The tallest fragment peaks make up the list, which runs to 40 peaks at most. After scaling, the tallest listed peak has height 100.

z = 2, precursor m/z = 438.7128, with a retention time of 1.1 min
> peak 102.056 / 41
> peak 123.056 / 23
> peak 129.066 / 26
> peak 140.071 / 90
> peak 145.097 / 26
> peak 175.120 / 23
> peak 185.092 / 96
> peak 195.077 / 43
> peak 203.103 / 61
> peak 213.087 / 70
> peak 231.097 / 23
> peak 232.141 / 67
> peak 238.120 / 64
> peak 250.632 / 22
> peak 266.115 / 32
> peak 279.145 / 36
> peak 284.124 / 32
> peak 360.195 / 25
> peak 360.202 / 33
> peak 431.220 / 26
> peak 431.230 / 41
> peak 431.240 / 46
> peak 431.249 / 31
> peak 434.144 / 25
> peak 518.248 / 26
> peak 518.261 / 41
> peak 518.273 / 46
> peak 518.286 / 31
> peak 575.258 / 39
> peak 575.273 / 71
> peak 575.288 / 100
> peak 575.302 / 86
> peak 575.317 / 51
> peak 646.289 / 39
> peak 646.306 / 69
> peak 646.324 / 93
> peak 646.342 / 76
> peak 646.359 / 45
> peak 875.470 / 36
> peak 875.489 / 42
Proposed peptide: ETAGSAQGR (confidence 0.99)
PTMs: none
Bond coverage: 7 of 8
Order not shown by the fragments: E1-T2
Ion assignments:
- 102.06: a1
- 175.12: y1
- 203.10: a2
- 213.09: b2-H2O
- 231.10: b2
- 232.14: y2
- 250.63: y5-H2O 2+
- 279.15: y6-H2O 2+
- 284.12: b3-H2O
- 360.20: y3
- 431.24: y4
- 518.27: y5
- 575.29: y6
- 646.32: y7

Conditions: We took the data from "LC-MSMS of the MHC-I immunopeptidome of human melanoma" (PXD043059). Organism(s): Homo sapiens. Experimental condition: extract: MHC class I immunoprecipitated peptides. These peptides were analyzed without prior protease digestion. Measured on orbitrap.